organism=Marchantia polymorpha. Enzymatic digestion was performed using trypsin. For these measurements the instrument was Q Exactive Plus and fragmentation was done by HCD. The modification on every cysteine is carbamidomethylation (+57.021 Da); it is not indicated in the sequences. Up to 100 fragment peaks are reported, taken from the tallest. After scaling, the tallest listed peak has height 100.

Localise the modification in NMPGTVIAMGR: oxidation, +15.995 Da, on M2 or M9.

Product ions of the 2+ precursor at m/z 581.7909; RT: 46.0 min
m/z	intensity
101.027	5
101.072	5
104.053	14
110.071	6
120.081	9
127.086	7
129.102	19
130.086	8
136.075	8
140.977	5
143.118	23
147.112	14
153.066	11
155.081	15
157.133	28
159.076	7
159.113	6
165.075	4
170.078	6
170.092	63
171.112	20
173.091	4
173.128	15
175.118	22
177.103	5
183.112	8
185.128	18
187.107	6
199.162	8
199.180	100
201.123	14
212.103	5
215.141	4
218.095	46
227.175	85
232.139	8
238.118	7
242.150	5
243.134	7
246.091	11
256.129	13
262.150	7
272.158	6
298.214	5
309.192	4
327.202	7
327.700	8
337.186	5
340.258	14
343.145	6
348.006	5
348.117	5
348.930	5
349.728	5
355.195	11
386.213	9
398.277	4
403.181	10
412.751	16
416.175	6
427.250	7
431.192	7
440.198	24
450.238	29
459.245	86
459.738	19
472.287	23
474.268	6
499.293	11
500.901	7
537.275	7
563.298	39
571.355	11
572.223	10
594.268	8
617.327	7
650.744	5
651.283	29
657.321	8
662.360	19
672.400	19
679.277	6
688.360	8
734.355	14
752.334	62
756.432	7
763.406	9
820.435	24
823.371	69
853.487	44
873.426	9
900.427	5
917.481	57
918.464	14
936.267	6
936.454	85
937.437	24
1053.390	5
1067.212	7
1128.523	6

For y9²⁺ at 459.245, y5 at 563.298 and y9 at 917.481, M9 gives a match and placement on M2 gives none. The site is M9, and the peptide is written NMPGTVIAM(ox)GR.

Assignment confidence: 0.99
Peak assignments: 175.118 y1; 232.139 y2; 563.298 y5; 662.360 y6; 763.406 y7; 820.435 y8; 917.481 y9; 459.245 y9²⁺; 246.091 b2; 343.145 b3; 386.213 y4-CH4SO; 499.293 y5-CH4SO; 756.432 y8-CH4SO; 853.487 y9-CH4SO; 427.250 y9-CH4SO²⁺; 450.238 y9-H2O²⁺; 218.095 a2; 238.118 int(PGT-H2O); 256.129 int(PGT); 355.195 int(PGTV); 104.053 M immonium
Probably co-isolated: LIIATGCTASR, charge 2, m/z 581.82; its peaks: 227.175 b2; 262.150 y2; 340.258 b3; 594.268 y5; 651.283 y6; 752.334 y7; 823.371 y8; 936.454 y9